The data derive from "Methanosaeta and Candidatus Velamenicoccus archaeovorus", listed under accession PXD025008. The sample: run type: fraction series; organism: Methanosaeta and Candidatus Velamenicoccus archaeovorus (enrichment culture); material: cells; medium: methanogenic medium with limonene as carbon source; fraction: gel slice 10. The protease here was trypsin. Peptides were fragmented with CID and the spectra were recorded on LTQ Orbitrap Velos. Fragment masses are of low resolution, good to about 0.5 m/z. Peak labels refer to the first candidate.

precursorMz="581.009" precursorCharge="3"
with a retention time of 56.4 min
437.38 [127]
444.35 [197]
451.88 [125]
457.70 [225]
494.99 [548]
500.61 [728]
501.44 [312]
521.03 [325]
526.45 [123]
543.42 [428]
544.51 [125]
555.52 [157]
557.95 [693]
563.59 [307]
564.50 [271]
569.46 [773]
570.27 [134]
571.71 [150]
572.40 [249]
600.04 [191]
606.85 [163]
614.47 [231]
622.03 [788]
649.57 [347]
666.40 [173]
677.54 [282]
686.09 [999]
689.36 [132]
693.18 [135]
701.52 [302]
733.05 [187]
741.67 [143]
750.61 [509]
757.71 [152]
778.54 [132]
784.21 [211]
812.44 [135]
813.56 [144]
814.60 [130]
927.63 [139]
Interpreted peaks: 444.35 = y4, 543.42 = y5, 614.47 = y6, 701.52 = y7, 572.40 = y11++, 812.44 = b8, 927.63 = b9, 521.03 = b10++, 600.04 = b12++, 649.57 = b13++, 693.18 = b14++, 741.67 = b15++, 555.52 = b11-H2O++, 544.51 = y5 isotope
Likeliest peptide: GVLLKSDVDLSAVSPLK - very strong
Mods: none
Bond coverage: 9 of 16
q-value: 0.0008
Precursor neutral mass: 1740.005 Da